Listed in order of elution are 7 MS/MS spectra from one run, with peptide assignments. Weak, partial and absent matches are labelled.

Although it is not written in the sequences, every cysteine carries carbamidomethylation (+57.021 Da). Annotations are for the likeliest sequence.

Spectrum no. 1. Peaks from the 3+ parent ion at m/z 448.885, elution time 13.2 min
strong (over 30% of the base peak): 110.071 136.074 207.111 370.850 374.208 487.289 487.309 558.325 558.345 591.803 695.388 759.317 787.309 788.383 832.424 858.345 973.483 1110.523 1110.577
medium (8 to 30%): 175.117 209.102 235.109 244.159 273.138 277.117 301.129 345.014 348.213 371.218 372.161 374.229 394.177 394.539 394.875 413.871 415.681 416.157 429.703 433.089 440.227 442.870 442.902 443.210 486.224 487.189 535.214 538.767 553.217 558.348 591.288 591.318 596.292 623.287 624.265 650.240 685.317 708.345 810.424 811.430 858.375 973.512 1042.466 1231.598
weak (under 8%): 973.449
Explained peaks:
mz,ion
110.071,imm H
136.074,imm Y
175.117,y1
207.111,a2
209.102,AH internal
235.109,b2
244.159,y4^2+
301.129,HY internal
348.213,y6^2+
370.850,y9^3+
372.161,b3
374.208,y3
394.177,b6^2+
416.157,HYD internal
442.870,parent-H2O^3+
443.210,parent-NH3^3+
486.224,b8^2+
487.189,AHYD internal
487.289,y4
535.214,b4
553.217,HYDH internal
558.345,y5
591.288,y10^2+
650.240,b5
695.388,y6
759.317,a6
787.309,b6
810.424,y7
858.345,b7
973.483,y8
1042.466,b9
1110.523,y9
Top hit: YAHYDHALAQR
Assignment confidence: 0.99
PTMs: none
Bond coverage: 10 of 10
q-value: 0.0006
Residues whose order the peaks leave open: none

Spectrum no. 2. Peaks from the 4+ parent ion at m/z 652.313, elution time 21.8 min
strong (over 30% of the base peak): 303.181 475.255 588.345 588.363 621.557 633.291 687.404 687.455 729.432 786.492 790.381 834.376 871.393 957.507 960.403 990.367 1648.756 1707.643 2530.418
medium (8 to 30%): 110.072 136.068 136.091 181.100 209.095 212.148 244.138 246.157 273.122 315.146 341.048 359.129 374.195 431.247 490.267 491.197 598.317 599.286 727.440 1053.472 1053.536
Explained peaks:
mz,ion
110.072,imm H
246.157,y2
273.122,SAN internal
303.181,y3
475.255,y5
588.345,y6
687.404,y7
786.492,y8
960.403,b18^2+
990.367,b9
1707.643,b16
Top hit: CNVHGGSDYKDSANSDIVVITAGAR
Assignment confidence: 0.90
PTMs: only the fixed ones
Bond coverage: 8 of 24
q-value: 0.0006
Residues whose order the peaks leave open: C1-Y9, K10-D16, T21-A22, A24-R25

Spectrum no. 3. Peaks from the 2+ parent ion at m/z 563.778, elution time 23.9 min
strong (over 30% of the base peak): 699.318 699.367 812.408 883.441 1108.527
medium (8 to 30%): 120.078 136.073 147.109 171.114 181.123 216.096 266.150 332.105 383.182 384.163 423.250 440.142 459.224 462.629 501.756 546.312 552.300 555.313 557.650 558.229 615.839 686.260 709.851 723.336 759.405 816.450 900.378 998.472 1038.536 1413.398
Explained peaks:
mz,ion
136.073,imm Y
147.109,y1
216.096,a2
423.250,y3
440.142,M(ox)EY internal
552.300,y4
686.260,b6-H2O
699.318,y5
812.408,y6
883.441,y7
998.472,y8
Top hit: QDAIM(ox)EYLK
Assignment confidence: 0.99
PTMs: oxidation on M5
Bond coverage: 7 of 8
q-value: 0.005
Residues whose order the peaks leave open: Y7-L8

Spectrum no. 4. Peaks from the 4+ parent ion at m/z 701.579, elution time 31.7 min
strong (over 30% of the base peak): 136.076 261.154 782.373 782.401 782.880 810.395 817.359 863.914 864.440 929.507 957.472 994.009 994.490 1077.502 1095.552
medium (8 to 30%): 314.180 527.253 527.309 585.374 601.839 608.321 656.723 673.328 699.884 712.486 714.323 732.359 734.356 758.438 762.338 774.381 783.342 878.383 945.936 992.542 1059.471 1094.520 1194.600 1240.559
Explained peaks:
mz,ion
136.076,imm Y
673.328,y6
782.373,y13^2+
810.395,y7
817.359,b8
863.914,y14^2+
957.472,y8
994.009,y16^2+
1059.471,b10-H2O
1077.502,b10
1094.520,y9
1240.559,b11
Top hit: ISLGSDEDPYYPIQMHFHWGGPTR
Assignment confidence: 0.90
PTMs: none
Bond coverage: 7 of 23
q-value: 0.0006
Residues whose order the peaks leave open: I1-D8, P9-Y10, P12-M15, W19-R24

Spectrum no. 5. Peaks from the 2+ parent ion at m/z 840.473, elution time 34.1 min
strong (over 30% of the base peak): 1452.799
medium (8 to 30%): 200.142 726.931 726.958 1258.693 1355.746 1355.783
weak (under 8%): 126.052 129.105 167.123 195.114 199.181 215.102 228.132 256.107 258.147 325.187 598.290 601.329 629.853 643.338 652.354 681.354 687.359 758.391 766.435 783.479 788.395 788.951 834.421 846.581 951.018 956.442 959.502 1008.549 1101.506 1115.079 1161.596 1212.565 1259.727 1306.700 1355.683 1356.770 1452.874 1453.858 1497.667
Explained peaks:
mz,ion
195.114,PP internal
200.142,a2
228.132,b2
258.147,y2-H2O
325.187,b3
629.853,y12^2+
687.359,y7
834.421,y8
1258.693,y12
1355.746,y13
1356.770,y13 isotope
1452.799,y14
Top hit: NLPPPTLLFSPGLGEK
Assignment confidence: 0.90
PTMs: none
Bond coverage: 5 of 15
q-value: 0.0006
Residues whose order the peaks leave open: N1-L2, P5-L8, S10-K16

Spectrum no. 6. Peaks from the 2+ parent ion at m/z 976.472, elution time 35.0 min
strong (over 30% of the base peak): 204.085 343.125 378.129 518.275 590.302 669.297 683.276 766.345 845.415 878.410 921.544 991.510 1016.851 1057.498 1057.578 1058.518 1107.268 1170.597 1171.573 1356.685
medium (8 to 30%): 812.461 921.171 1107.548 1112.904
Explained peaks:
mz,ion
378.129,b3
518.275,y4
683.276,b6
845.415,y7
1057.498,y9
1058.518,y9 isotope
1170.597,y10
1356.685,y12
Top hit: DFDFASVIPDNVNEIEK
Assignment confidence: 0.90
PTMs: none
Bond coverage: 7 of 16
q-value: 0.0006
Residues whose order the peaks leave open: D1-D3, F4-A5, P9-D10, N11-N13, E14-K17

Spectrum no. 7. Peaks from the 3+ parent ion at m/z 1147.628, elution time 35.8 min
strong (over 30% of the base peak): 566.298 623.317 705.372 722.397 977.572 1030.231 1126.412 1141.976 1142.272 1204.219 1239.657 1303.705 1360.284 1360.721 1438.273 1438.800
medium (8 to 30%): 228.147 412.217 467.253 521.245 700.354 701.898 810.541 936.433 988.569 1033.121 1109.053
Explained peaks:
mz,ion
566.298,b5
623.317,b6
705.372,b7-NH3
722.397,b7
977.572,y9
988.569,y18-H2O^2+
1030.231,y29^3+
1141.976,parent-NH3^3+
1239.657,y23^2+
1303.705,y24^2+
1360.284,y25^2+
1438.273,y27^2+
Top hit: (pyro)-QQLNVGVIQANDLALRPGVEHLDPYASVSLLK
Assignment confidence: 0.60
Next best: something else (0.40)

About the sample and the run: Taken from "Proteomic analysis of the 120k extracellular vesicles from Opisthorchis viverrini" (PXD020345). The sample was obtained from Opisthorchis viverrini. Vesicles from adult fluke culture medium purified by ultracentrifugation and an iodixanol gradient; trypsin shaving, sonication cargo release, Triton/SDS membrane solubilisation; in-gel digestion (5 slices); Eksigent nanoLC C18, TripleTOF 6600, positive mode, information-dependent acquisition. Sample details: material: 120k extracellular vesicles from adult worm excretory/secretory products; medium: RPMI 1640 with 1% glucose; extract: intravesicular cargo proteins (sonication release); fraction: gel slice 4. Digestion of the proteins employed trypsin. The spectra were recorded on TripleTOF 6600.